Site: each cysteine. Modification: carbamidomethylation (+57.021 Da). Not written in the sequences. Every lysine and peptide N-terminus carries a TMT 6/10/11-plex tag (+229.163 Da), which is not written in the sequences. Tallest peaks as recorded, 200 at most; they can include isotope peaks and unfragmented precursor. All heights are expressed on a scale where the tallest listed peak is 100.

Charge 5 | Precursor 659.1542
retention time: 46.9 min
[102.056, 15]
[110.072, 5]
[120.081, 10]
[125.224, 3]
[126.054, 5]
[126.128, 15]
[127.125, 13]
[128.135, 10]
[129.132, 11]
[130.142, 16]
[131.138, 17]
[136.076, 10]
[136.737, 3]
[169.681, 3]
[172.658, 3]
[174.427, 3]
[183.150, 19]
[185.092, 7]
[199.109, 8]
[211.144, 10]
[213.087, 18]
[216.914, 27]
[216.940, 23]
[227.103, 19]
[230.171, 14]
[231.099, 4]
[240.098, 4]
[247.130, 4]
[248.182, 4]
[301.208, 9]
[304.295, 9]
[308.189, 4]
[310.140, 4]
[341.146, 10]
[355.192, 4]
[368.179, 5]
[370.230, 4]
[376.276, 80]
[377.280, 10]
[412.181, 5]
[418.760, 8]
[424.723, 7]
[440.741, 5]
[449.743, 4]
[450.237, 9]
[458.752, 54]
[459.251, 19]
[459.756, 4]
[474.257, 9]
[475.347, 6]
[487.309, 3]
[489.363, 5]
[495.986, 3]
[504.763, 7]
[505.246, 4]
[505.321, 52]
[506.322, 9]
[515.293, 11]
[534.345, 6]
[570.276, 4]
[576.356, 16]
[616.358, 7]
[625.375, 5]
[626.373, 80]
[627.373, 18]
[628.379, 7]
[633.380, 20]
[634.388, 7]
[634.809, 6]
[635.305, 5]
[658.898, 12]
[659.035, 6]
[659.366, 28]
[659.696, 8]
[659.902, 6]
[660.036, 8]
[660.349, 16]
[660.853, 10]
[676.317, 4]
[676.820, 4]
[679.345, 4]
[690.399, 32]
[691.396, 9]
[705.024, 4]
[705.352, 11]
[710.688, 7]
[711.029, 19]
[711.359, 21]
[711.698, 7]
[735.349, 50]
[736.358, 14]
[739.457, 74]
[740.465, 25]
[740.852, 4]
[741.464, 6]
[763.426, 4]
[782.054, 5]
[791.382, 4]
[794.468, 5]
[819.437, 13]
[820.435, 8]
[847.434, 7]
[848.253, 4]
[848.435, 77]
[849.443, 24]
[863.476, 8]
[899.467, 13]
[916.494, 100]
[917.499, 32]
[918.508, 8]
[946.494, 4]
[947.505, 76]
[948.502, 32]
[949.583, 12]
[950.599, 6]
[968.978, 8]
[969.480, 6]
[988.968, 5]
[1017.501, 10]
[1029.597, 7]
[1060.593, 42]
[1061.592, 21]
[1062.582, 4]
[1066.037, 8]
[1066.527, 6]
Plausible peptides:
1) APLDIPIPDPPPKDDEMETEQEK, probability 0.99
Formula: C137[13C]12H238N29[15N]3O48S
Theoretical neutral mass: 3290.7201 Da
Explained intensity: 35%
Bond coverage: 11 of 22
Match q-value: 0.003
Precursor neutral mass: 3290.735 Da
Stretches of unproven order: P2-D4, P6-I7, P8-D9, P12-E18, T19-E20
Fragment assignments: 376.276 y1, 505.321 y2, 633.380 y3, 863.476 y5, 968.978 y12²⁺, 1017.501 y13²⁺, 1066.037 y14²⁺, 711.029 y14³⁺, 301.208 b1, 626.373 b4, 739.457 b5, 949.583 b7, 487.309 y2-H2O, 616.358 y3-NH3, 308.189 y3-H2O²⁺, 310.140 internal-PDP, 102.056 immonium E, 230.171 tag ion, 126.128 tag reporter, 127.125 tag reporter, 128.135 tag reporter, 129.132 tag reporter, 130.142 tag reporter, 131.138 tag reporter, 377.280 y1 M+1, 506.322 y2 M+1, 627.373 b4 M+1, 628.379 b4 M+2, 634.388 y3 M+1, 711.359 y14³⁺ M+1, 711.698 y14³⁺ M+2, 740.465 b5 M+1, 741.464 b5 M+2, 969.480 y12²⁺ M+1

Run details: The sample is from Rattus norvegicus. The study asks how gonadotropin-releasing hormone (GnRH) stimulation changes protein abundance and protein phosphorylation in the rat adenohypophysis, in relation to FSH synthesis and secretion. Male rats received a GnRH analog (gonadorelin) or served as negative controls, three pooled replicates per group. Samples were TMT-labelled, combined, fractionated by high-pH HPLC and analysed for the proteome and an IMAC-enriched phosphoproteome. Recorded for this sample: material: adenohypophysis; multiplexed conditions: negative control and GnRH (gonadorelin) treated. Protease: trypsin. Fragment spectra were generated by HCD and measured on Q Exactive HF.